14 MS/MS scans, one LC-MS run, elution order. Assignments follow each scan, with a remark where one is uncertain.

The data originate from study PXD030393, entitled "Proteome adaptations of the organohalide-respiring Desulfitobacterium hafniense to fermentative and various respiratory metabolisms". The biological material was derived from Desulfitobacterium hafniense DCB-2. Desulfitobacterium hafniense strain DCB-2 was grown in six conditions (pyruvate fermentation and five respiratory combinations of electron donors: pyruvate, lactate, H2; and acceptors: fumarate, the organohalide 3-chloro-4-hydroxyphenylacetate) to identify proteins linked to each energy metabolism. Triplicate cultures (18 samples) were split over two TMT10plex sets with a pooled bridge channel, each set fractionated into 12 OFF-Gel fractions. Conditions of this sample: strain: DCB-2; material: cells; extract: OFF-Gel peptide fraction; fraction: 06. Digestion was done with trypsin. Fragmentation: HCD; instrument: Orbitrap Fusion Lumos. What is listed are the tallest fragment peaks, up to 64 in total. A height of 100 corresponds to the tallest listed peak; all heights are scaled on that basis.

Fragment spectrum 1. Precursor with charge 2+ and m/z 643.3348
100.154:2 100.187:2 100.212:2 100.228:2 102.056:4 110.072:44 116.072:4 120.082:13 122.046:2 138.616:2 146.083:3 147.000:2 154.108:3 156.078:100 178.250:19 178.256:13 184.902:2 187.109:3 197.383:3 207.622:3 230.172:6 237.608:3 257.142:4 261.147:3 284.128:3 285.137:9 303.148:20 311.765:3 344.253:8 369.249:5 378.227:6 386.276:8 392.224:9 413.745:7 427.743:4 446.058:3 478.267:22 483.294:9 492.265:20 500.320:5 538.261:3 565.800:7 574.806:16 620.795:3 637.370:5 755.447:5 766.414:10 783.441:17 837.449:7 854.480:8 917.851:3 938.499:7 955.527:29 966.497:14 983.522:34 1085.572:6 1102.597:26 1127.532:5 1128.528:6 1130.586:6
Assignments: 156.078 [y1 +H], 303.148 [y2 +F], 386.276 [b1 +(tmt)-R], 500.320 [b2 +N], 783.441 [b5 +PGE], 392.224 [b5^2], 854.480 [b6 +A], 427.743 [b6^2], 983.522 [b7 +E], 492.265 [b7^2], 1130.586 [b8 +F], 565.800 [b8^2], 285.137 [y2-H2O], 483.294 [b2-NH3], 637.370 [b4-NH3], 766.414 [b5-NH3], 837.449 [b6-NH3], 966.497 [b7-NH3], 755.447 [a5], 955.527 [a7], 1102.597 [a8], 284.128 [internal-PGE], 102.056 [immonium E], 110.072 [immonium H], 120.082 [immonium F], 230.172 [whole tag]
Proposed peptide: (tmt)-RNPGEAEFH
Chance of being right: 0.99
PTMs: a TMT 6/10/11-plex tag on the N-terminus | Formula: C53[13C]4H85N16[15N]O17 | Bond coverage: 6 of 8 | Source protein: Glutamate dehydrogenase (Dhaf_4852, B8G0B1) | Organism: Desulfitobacterium hafniense | Precursor neutral mass: 1284.655 Da | Order taken from the database: P3-E5

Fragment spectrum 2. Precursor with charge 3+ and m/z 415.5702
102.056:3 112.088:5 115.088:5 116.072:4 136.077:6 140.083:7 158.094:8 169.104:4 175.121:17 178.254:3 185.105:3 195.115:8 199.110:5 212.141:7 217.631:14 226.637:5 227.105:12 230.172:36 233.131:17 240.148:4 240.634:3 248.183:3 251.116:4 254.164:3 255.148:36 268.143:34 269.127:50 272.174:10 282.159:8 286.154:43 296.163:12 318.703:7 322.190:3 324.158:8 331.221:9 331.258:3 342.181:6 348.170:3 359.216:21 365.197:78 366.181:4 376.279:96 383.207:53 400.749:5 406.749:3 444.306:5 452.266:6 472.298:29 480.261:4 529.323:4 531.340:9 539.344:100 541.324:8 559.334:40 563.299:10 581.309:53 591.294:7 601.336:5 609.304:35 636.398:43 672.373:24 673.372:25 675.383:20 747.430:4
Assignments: 376.279 [y1 +K(tmt)], 539.344 [y2 +Y], 636.398 [y3 +P], 318.703 [y3^2], 286.154 [b2 +ER], 383.207 [b3 +P], 480.261 [b4 +P], 240.634 [b4^2], 609.304 [b5 +E], 747.430 [y4-H2O], 268.143 [b2-H2O], 269.127 [b2-NH3], 365.197 [b3-H2O], 366.181 [b3-NH3], 591.294 [b5-H2O], 102.056 [a1], 452.266 [a4], 581.309 [a5], 195.115 [internal-PP], 199.110 [internal-PE-CO], 227.105 [internal-PE], 254.164 [internal-RP], 324.158 [internal-PPE], 112.088 [immonium R-NH3], 136.077 [immonium Y], 230.172 [whole tag]
Proposed peptide: ERPPEPYK(tmt)
Chance of being right: 0.99
PTMs: a TMT 6/10/11-plex tag on K8 | Formula: C54[13C]4H90N13[15N]O16 | Bond coverage: 6 of 7 | Source protein: Large ribosomal subunit protein uL6 (rplF, B8G1Y1) | Organism: Desulfitobacterium hafniense | Precursor neutral mass: 1243.689 Da | Order taken from the database: E1-R2

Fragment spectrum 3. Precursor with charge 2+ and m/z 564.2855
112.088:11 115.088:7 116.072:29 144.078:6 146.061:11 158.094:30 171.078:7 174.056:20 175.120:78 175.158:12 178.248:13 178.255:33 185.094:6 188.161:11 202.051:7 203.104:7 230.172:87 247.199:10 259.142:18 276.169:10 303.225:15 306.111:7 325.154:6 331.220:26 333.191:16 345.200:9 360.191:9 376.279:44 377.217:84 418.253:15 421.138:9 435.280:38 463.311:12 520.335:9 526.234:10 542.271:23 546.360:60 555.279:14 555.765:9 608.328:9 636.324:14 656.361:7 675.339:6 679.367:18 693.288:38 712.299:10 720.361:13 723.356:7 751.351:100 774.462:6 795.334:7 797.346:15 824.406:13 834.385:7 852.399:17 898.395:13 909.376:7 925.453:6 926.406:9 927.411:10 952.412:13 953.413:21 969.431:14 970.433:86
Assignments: 175.120 [y1 +R], 276.169 [y2 +T], 377.217 [y3 +T], 797.346 [y6 +SW(diox)D], 331.220 [b1 +(tmt)-T], 418.253 [b2 +S], 636.324 [b3 +W(diox)], 751.351 [b4 +D], 852.399 [b5 +T], 158.094 [y1-NH3], 259.142 [y2-NH3], 360.191 [y3-NH3], 693.288 [y5-NH3], 834.385 [b5-H2O], 303.225 [a1], 608.328 [a3], 723.356 [a4], 824.406 [a5], 555.279 [precursor-H2O^2], 555.765 [precursor-NH3^2], 421.138 [internal-SW(diox)D], 112.088 [immonium R-NH3], 230.172 [whole tag]
Proposed peptide: (tmt)-TSW(diox)DTTR
Chance of being right: 0.90
PTMs: a TMT 6/10/11-plex tag on the N-terminus and dioxidation on W3 | Formula: C44[13C]4H75N12[15N]O18 | Bond coverage: 6 of 6 | Source protein: Extracellular solute-binding protein family 5 (Dhaf_0337, B8G0Y5) | Organism: Desulfitobacterium hafniense | Precursor neutral mass: 1126.556 Da | Order taken from the database: none

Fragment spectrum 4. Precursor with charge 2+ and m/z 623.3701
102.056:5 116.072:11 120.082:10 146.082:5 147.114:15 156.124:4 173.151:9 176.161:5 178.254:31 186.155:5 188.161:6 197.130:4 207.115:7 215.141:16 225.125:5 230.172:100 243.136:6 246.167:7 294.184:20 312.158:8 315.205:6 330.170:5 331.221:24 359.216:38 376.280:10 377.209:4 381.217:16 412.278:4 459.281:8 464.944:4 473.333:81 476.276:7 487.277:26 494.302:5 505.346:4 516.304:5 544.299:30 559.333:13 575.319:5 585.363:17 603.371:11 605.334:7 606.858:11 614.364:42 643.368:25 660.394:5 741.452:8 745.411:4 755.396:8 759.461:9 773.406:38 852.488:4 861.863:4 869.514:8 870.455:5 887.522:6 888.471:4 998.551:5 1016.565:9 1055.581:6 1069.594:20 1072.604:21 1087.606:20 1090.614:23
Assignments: no ion series assigned
Proposed peptide: no reliable match
Precursor neutral mass: 1244.726 Da

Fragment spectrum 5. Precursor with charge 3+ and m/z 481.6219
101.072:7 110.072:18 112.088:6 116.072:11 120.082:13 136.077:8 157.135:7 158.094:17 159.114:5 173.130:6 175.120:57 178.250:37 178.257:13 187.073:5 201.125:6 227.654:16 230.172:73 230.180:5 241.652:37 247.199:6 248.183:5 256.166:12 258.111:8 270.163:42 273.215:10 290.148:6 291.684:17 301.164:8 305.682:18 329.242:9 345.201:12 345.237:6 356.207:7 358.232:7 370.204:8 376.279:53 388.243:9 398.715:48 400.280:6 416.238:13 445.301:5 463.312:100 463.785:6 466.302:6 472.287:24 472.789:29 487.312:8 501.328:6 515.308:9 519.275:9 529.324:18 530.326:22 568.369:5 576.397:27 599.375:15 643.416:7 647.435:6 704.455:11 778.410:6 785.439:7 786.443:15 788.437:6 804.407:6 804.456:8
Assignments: 376.279 [y1 +K(tmt)], 463.312 [y2 +S], 576.397 [y3 +L], 647.435 [y4 +A], 704.455 [y5 +G], 329.242 [b1 +(tmt)-V], 241.652 [b2^2 +H(ox)], 270.163 [b3^2 +G], 305.682 [b4^2 +A], 370.204 [b5^2 +E], 398.715 [b6^2 +G], 445.301 [y2-H2O], 778.410 [b6-H2O], 258.111 [internal-GAE], 110.072 [immonium H], 230.172 [whole tag]
Proposed peptide: (tmt)-VH(ox)GAEGALSK(tmt)
Chance of being right: 0.70
Precursor neutral mass: 1441.844 Da

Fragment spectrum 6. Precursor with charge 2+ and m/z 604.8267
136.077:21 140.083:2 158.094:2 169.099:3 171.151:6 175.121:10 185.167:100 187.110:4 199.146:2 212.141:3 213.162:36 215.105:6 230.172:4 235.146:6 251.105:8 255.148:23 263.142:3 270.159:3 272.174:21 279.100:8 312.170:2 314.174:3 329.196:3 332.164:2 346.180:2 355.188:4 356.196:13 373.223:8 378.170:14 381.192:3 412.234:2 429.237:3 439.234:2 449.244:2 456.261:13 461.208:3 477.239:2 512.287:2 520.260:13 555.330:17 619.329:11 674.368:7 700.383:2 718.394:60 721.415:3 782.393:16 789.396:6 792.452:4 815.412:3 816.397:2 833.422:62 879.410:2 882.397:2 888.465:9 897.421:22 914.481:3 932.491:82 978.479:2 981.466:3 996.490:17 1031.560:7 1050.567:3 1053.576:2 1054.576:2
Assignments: 175.121 [y1 +R], 272.174 [y2 +P], 373.223 [y3 +T], 520.260 [y4 +M(ox)], 619.329 [y5 +V], 782.393 [y6 +Y], 897.421 [y7 +D], 996.490 [y8 +V], 213.162 [b2 +LV], 158.094 [y1-NH3], 255.148 [y2-NH3], 356.196 [y3-NH3], 456.261 [y4-CH4SO], 555.330 [y5-CH4SO], 718.394 [y6-CH4SO], 833.422 [y7-CH4SO], 879.410 [y7-H2O], 932.491 [y8-CH4SO], 978.479 [y8-H2O], 1031.560 [y9-CH4SO], 185.167 [a2], 171.151 [internal-VV-CO], 187.110 [internal-VD-CO], 199.146 [internal-VV], 215.105 [internal-VD], 235.146 [internal-YV-CO], 251.105 [internal-DY-CO], 263.142 [internal-YV], 279.100 [internal-DY], 314.174 [internal-VVD], 378.170 [internal-VDY], 477.239 [internal-VVDY], 136.077 [immonium Y]
Proposed peptide: LVVDYVM(ox)TPR
Chance of being right: 0.99
PTMs: oxidation on M7 | Formula: C54H89N13O16S | Bond coverage: 8 of 9 | Source protein: Aldehyde oxidase and xanthine dehydrogenase molybdopterin binding (Dhaf_3146, B8G1B6) | Organism: Desulfitobacterium hafniense | Precursor neutral mass: 1207.639 Da | Order taken from the database: L1-V2

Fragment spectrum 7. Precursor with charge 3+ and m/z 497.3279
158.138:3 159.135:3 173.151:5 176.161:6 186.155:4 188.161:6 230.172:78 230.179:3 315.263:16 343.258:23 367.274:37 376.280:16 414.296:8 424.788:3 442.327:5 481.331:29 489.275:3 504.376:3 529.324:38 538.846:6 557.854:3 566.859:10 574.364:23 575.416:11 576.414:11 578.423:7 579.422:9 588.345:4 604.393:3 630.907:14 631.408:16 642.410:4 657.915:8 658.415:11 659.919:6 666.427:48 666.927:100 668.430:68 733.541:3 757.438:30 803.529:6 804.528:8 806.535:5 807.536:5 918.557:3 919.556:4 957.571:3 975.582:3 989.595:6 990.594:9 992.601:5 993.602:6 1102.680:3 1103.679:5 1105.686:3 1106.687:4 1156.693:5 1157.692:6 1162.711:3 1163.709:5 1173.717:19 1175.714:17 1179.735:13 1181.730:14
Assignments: 376.280 [y1 +K(tmt)], 733.541 [y2 +K(tmt)], 367.274 [y2^2], 424.788 [y3^2 +D], 481.331 [y4^2 +L], 538.846 [y5^2 +D], 574.364 [y6^2 +A], 343.258 [b1 +(tmt)-I], 414.296 [b2 +A], 529.324 [b3 +D], 642.410 [b4 +L], 757.438 [b5 +D], 557.854 [b6^2 +K(tmt)], 315.263 [a1], 230.172 [whole tag]
Proposed peptide: (tmt)-IADLDK(tmt)K(tmt)
Chance of being right: 0.99
PTMs: a TMT 6/10/11-plex tag on the N-terminus, a TMT 6/10/11-plex tag on K6 and a TMT 6/10/11-plex tag on K7 | Formula: C59[13C]12H123N12[15N]3O18 | Bond coverage: 6 of 6 | Source protein: Methyl-accepting chemotaxis sensory transducer (Dhaf_4393, B8FVJ6) | Organism: Desulfitobacterium hafniense | Precursor neutral mass: 1488.962 Da | Order taken from the database: none

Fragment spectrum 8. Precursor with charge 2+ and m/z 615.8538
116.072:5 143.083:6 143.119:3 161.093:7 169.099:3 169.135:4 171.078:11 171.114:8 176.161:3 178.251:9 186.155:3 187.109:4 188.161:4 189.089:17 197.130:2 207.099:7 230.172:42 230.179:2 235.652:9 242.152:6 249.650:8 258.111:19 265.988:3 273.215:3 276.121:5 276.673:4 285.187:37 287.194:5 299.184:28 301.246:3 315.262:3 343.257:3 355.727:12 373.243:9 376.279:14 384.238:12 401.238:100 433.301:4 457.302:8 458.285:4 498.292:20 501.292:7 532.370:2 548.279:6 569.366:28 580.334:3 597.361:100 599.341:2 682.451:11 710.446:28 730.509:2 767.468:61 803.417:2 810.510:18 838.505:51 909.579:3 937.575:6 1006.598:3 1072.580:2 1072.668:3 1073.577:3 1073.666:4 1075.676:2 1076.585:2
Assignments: 207.099 [y2 +TS], 287.194 [b1 +(tmt)-G], 401.238 [b2 +N], 498.292 [b3 +P], 597.361 [b4 +V], 710.446 [b5 +I], 767.468 [b6 +G], 838.505 [b7 +A], 937.575 [b8 +V], 189.089 [y2-H2O], 276.121 [y3-H2O], 580.334 [b4-NH3], 1006.598 [b9-H2O], 373.243 [a2], 569.366 [a4], 682.451 [a5], 810.510 [a7], 909.579 [a8], 143.119 [internal-IG-CO], 169.099 [internal-VS-H2O], 169.135 [internal-PV-CO], 171.114 [internal-IG], 187.109 [internal-VS], 197.130 [internal-PV], 242.152 [internal-IGA], 230.172 [whole tag]
Proposed peptide: (tmt)-GNPVIGAVSTS
Chance of being right: 0.99
PTMs: a TMT 6/10/11-plex tag on the N-terminus | Formula: C50[13C]4H92N13[15N]O18 | Bond coverage: 9 of 10 | Source protein: Putative cell wall binding repeat 2-containing protein (Dhaf_4483, B8FWI6) | Organism: Desulfitobacterium hafniense | Precursor neutral mass: 1229.693 Da | Order taken from the database: T10-S11

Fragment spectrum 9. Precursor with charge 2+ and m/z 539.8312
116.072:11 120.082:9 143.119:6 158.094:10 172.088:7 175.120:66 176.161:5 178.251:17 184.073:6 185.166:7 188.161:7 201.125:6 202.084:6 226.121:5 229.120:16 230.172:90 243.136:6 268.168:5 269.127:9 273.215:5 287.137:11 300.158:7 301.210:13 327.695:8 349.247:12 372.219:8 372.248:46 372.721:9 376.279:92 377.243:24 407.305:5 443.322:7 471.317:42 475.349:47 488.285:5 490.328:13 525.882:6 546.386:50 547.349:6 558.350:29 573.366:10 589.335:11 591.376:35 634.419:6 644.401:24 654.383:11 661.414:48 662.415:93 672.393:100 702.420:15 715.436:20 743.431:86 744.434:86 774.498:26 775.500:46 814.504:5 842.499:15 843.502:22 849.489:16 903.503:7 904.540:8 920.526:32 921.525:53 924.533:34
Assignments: 175.120 [y1 +R], 488.285 [y4 +AIE], 589.335 [y5 +T], 702.420 [y6 +L], 377.243 [b1 +(tmt)-F], 490.328 [b2 +L], 591.376 [b3 +T], 662.415 [b4 +A], 775.500 [b5 +I], 904.540 [b6 +E], 158.094 [y1-NH3], 287.137 [y2-NH3], 573.366 [b3-H2O], 644.401 [b4-H2O], 349.247 [a1], 634.419 [a4], 120.082 [immonium F], 230.172 [whole tag]
Proposed peptide: (tmt)-FLTAIER
Chance of being right: 0.99
PTMs: a TMT 6/10/11-plex tag on the N-terminus | Formula: C47[13C]4H84N11[15N]O13 | Bond coverage: 6 of 6 | Source protein: Carbamoyl phosphate synthase large chain (carB, B8FT10) | Organism: Desulfitobacterium hafniense | Precursor neutral mass: 1077.648 Da | Order taken from the database: none

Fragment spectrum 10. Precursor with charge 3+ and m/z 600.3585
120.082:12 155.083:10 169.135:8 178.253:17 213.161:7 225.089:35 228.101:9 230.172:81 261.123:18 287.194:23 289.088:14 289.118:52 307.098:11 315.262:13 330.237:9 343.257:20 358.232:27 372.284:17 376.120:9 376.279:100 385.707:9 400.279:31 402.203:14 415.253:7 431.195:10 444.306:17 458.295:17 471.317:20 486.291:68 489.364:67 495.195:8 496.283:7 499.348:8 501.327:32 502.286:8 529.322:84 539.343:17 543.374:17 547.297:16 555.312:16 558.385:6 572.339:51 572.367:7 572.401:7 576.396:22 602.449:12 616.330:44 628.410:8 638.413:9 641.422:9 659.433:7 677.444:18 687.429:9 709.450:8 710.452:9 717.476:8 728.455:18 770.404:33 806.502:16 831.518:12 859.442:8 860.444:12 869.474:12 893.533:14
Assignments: no ion series assigned
Proposed peptide: unidentified
Precursor neutral mass: 1798.054 Da

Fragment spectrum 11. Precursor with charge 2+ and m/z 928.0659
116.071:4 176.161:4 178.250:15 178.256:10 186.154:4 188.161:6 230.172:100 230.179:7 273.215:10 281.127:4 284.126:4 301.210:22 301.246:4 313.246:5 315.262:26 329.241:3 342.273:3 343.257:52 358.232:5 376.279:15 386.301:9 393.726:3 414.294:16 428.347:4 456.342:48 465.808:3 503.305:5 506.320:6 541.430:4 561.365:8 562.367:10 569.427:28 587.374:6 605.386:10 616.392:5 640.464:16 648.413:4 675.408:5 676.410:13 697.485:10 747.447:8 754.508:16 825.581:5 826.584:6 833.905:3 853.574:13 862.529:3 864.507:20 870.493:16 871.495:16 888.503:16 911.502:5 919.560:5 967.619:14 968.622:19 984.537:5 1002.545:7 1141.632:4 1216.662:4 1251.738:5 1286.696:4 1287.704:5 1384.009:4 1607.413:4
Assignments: no ion series assigned
Proposed peptide: unidentified
Precursor neutral mass: 1854.117 Da

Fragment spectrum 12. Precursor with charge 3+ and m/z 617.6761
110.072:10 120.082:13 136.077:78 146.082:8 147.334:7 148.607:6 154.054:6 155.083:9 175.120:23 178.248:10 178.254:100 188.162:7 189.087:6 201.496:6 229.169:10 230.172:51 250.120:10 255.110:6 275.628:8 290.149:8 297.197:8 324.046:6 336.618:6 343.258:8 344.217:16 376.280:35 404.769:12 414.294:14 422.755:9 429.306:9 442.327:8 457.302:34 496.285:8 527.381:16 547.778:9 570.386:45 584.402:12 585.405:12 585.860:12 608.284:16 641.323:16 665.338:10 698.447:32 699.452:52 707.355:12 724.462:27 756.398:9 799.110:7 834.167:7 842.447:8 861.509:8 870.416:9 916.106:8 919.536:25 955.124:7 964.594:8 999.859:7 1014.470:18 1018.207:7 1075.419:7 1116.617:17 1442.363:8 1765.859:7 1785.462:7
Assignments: 175.120 [y1 +R], 290.149 [y2 +D], 608.284 [y4 +QW(kyn)], 707.355 [y5 +V], 870.416 [y6 +Y], 1014.470 [y8 +GS], 641.323 [y11^2 +PGL], 344.217 [b1 +(tmt)-N], 457.302 [b2 +L], 570.386 [b3 +L], 724.462 [b5 +PG], 429.306 [a2], 136.077 [immonium Y], 230.172 [whole tag]
Proposed peptide: (tmt)-NLLPGLGSYVQW(kyn)DR
Chance of being right: 0.90
PTMs: a TMT 6/10/11-plex tag on the N-terminus and oxidation to kynurenine on W12 | Formula: C81[13C]4H132N21[15N]O24 | Bond coverage: 10 of 13 | Source protein: Chorismate synthase (aroC, B8FQ92) | Organism: Desulfitobacterium hafniense | Precursor neutral mass: 1850.006 Da | Order taken from the database: P4-G5, G7-S8, Q11-W12

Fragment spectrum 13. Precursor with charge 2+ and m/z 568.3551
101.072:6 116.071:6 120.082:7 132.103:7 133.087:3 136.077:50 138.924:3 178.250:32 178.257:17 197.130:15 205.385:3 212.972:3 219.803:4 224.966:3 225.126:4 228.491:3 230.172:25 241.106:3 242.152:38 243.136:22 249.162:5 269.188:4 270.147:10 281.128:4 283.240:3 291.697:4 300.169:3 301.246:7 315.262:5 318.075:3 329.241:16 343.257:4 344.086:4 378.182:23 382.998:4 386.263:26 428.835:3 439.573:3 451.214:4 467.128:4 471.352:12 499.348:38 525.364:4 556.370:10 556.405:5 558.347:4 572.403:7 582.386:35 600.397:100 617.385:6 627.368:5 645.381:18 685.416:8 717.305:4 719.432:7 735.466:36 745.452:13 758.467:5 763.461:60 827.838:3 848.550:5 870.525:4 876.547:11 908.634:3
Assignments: 132.103 [y1 +L], 329.241 [b1 +(tmt)-V], 386.263 [b2 +G], 499.348 [b3 +I], 600.397 [b4 +T], 763.461 [b5 +Y], 876.547 [b6 +L], 242.152 [y2-H2O], 243.136 [y2-NH3], 582.386 [b4-H2O], 745.452 [b5-H2O], 301.246 [a1], 471.352 [a3], 572.403 [a4], 735.466 [a5], 848.550 [a6], 101.072 [immonium Q], 136.077 [immonium Y], 230.172 [whole tag]
Proposed peptide: (tmt)-VGITYLQL
Chance of being right: 0.99
PTMs: a TMT 6/10/11-plex tag on the N-terminus | Formula: C51[13C]4H91N10[15N]O14 | Bond coverage: 7 of 7 | Source protein: Pyruvate kinase (Dhaf_2755, B8FWG8) | Organism: Desulfitobacterium hafniense | Precursor neutral mass: 1134.696 Da | Order taken from the database: none

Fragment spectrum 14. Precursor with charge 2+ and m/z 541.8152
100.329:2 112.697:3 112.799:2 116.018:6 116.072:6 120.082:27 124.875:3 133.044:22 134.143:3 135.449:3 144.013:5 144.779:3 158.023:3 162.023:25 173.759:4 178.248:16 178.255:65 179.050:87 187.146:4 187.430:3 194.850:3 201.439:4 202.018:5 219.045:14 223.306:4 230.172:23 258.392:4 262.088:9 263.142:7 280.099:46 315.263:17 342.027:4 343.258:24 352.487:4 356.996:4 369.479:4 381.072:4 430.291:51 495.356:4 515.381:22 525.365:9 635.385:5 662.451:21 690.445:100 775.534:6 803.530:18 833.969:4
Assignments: 179.050 [y1 +C(cam)], 280.099 [y2 +T], 343.258 [b1 +(tmt)-I], 430.291 [b2 +S], 690.445 [b4 +LF], 803.530 [b5 +I], 262.088 [y2-H2O], 525.365 [b3-H2O], 315.263 [a1], 515.381 [a3], 662.451 [a4], 775.534 [a5], 120.082 [immonium F], 133.044 [immonium C(cam)], 230.172 [whole tag]
Proposed peptide: (tmt)-ISLFITC(cam)
Chance of being right: 0.95
PTMs: a TMT 6/10/11-plex tag on the N-terminus and carbamidomethylation on C7 | Formula: C47[13C]4H84N9[15N]O13S | Bond coverage: 5 of 6 | Source protein: Cysteine-rich domain-containing protein (Dhaf_3259, B8G1M5) | Organism: Desulfitobacterium hafniense | Precursor neutral mass: 1081.616 Da | Order taken from the database: L3-F4